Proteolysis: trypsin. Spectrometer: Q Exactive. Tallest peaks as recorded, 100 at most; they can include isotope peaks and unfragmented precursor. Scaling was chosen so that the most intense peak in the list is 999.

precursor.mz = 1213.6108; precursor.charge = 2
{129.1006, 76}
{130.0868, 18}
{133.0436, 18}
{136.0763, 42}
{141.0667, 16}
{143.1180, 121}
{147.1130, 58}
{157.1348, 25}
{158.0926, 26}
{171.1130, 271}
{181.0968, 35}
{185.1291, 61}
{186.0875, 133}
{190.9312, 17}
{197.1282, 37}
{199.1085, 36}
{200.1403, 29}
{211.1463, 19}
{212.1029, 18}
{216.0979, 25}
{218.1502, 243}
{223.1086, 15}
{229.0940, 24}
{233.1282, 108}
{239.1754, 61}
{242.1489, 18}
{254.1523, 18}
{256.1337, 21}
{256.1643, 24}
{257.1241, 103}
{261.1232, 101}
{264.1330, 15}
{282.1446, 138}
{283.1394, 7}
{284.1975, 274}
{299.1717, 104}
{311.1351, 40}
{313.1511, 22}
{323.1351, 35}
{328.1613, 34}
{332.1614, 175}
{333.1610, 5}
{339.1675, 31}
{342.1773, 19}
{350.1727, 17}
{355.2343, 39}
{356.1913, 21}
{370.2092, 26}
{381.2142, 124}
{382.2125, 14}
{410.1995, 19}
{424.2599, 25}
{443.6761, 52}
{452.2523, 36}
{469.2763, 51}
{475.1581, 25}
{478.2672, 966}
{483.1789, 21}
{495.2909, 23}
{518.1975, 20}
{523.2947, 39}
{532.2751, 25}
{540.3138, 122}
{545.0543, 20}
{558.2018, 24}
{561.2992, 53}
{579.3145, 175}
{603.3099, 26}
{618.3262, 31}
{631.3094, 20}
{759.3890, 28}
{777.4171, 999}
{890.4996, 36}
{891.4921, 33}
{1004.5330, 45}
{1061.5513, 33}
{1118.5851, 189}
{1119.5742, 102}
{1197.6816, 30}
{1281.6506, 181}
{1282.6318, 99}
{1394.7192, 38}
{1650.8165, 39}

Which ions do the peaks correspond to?
147.1130 y1, 218.1502 y2, 381.2142 y3, 478.2672 y4, 579.3145 y5, 777.4171 y7, 890.4996 y8, 1004.5330 y9, 1118.5851 y11, 1281.6506 y12, 171.1130 b2, 284.1975 b3, 355.2343 b4, 469.2763 b5, 540.3138 b6, 130.0868 y1-NH3, 200.1403 y2-H2O, 561.2992 y5-H2O, 452.2523 b5-NH3, 143.1180 a2, 157.1348 IA-CO internal, 158.0926 AN-CO internal, 181.0968 PT-H2O internal, 185.1291 IA internal, 186.0875 AN internal, 199.1085 PT internal, 211.1463 LP internal, 229.0940 GGN internal, 233.1282 PY-CO internal, 257.1241 ANA internal, 261.1232 PY internal, 299.1717 IAN internal, 332.1614 PYA internal, 342.1773 GGNL internal, 370.2092 IANA internal, 631.3094 PTTPYA internal, 133.0436 C(cam) immonium, 136.0763 Y immonium

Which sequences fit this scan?
AVIANATGC(cam)SSIYGGNLPTTPYAK
Confidence: near certain, 99%

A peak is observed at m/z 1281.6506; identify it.
For m/z 1281.6506, the assignment is y12: the last 12 residues (YGGNLPTTPYAK), charge 1+.